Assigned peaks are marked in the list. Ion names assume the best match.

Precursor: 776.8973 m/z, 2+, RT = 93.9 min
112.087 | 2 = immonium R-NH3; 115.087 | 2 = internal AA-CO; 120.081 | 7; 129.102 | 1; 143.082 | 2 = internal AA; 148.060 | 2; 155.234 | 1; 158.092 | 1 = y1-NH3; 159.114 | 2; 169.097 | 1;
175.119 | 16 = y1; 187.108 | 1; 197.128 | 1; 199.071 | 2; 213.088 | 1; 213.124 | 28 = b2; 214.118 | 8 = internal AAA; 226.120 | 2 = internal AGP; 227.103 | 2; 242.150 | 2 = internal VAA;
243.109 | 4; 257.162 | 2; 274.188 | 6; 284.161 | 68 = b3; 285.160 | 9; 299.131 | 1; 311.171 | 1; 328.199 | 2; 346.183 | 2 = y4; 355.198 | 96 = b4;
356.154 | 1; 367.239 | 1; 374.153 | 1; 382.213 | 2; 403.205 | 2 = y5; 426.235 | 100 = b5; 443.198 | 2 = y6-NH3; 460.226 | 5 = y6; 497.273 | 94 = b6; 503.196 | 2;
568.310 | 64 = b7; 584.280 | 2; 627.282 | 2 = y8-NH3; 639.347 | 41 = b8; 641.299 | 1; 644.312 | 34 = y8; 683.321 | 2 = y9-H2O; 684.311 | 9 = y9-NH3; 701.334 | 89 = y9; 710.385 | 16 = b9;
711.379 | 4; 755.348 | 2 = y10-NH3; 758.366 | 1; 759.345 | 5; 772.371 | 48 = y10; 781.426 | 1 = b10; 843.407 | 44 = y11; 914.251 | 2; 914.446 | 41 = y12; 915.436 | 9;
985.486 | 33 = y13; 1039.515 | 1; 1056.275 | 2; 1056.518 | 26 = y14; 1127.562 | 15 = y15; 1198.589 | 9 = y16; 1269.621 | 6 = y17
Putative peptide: [Acetyl]-AVAAAAAAAAAGPSGGGGGR (prob. 99%)
Elemental formula: C63H105N23O23
Explained intensity: 92%
Bonds covered: 15 of 19
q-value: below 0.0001
Protein: Syntrophin beta 1 (SNTB1, A0ABI7Y0W7)
Neutral mass: 1551.780 Da

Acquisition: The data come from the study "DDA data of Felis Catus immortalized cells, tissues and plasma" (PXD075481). The sample originates from Felis catus. Enzyme: trypsin. Tandem mass spectra were obtained on Q Exactive HF by means of HCD fragmentation.